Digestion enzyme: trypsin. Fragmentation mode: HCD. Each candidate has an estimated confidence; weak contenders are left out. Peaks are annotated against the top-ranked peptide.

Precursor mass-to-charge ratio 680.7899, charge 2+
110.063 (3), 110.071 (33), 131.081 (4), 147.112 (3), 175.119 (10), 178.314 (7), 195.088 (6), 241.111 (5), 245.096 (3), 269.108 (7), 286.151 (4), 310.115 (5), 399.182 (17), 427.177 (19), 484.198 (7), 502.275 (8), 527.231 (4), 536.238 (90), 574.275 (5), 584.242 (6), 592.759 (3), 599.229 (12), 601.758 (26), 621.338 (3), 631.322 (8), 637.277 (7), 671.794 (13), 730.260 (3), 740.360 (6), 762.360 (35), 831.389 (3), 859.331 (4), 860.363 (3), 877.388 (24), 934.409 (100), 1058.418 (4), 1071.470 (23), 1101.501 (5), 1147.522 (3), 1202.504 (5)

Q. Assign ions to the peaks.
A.
- y1 +R, 175.119
- y4 +QAQ, 502.275
- y5 +E, 631.322
- y6 +M, 762.360
- y7 +D, 877.388
- y8 +G, 934.409
- y9 +H, 1071.470
- y9^2, 536.238
- y10 +M, 1202.504
- y10^2, 601.758
- y11^2 +A, 637.277
- b4, 427.177
- b5 +G, 484.198
- b6 +D, 599.229
- y2-17, 286.151
- y7-17, 860.363
- y9-18^2, 527.231
- y10-18^2, 592.759
- a2, 131.081
- a4, 399.182
- prec-18^2, 671.794
- internal HG, 195.088
- internal MH-28, 241.111
- internal MH, 269.108
- internal HGD, 310.115
- immonium H, 110.071

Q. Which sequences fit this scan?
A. SAMHGDMEQAQR
Chance of being right: 99%

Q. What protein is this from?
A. ATP-dependent RNA helicase eIF4A (RHTO0S_18e01772g, A0A061BKP0, Rhodotorula toruloides), residues 310 to 321 (not unique: other genes encoding it, 2).

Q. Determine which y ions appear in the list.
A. y1, y4, y5, y6, y7, y8, y9, y10 and y11.

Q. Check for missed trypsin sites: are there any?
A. No, none.

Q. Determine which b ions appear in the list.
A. b4, b5 and b6.